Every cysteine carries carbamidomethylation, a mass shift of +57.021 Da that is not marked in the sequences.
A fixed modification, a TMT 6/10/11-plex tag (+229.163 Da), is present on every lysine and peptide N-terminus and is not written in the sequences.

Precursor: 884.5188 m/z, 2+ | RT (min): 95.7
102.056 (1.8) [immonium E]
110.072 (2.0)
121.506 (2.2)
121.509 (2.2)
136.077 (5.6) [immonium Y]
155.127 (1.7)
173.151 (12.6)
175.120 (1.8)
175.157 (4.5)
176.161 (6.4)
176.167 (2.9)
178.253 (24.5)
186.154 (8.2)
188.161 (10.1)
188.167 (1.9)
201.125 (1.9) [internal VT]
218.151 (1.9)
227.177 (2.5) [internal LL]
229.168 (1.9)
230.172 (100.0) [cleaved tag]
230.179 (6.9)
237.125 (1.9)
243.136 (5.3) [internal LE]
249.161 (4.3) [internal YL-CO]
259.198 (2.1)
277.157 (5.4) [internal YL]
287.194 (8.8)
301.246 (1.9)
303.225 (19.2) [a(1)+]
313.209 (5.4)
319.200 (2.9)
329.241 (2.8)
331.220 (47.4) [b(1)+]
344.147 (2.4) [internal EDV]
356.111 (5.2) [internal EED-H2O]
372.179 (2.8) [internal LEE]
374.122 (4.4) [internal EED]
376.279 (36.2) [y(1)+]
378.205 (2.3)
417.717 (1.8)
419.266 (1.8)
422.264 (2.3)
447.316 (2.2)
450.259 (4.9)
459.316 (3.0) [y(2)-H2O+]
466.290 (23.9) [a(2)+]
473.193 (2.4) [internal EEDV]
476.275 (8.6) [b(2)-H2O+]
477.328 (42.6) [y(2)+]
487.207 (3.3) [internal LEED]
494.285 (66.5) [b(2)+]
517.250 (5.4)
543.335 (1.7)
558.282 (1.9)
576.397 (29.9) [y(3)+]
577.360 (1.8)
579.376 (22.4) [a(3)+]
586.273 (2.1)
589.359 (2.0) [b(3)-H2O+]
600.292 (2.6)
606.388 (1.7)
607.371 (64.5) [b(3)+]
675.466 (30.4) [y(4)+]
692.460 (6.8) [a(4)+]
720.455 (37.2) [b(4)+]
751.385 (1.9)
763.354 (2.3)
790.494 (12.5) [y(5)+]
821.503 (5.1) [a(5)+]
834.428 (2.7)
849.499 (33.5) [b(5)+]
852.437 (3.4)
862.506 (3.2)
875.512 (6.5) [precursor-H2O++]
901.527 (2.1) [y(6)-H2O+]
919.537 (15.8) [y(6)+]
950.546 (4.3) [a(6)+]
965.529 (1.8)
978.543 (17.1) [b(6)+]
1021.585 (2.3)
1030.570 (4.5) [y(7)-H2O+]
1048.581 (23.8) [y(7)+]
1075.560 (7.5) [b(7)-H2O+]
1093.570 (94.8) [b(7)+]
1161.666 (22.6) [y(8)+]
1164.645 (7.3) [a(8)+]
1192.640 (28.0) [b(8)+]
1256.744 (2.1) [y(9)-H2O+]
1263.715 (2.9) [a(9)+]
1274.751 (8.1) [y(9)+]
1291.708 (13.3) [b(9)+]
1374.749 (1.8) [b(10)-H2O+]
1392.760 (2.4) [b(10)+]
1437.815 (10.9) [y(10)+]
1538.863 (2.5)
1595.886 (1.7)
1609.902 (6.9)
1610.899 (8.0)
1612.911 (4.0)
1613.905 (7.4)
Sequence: TYLLEEDVVTK
Match confidence: 99%
Other possibilities: none in contention
Calculated monoisotopic mass: 1767.0072 Da | Precursor mass error: +9.0 ppm | Matched intensity: 82% | Protein match: Large ribosomal subunit protein bL17 (rplQ, B8G1Z5) | Protein positions: 64-74 | Protein's organism: Desulfitobacterium hafniense | Observed mass: 1767.023 Da

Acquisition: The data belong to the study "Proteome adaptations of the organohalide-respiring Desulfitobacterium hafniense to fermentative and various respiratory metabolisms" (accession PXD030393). Organism: Desulfitobacterium hafniense DCB-2. Sample conditions: strain: DCB-2; material: cells; extract: OFF-Gel peptide fraction; fraction: 01. The peptides result from digestion with trypsin. How were the spectra acquired? On Orbitrap Fusion Lumos, using HCD.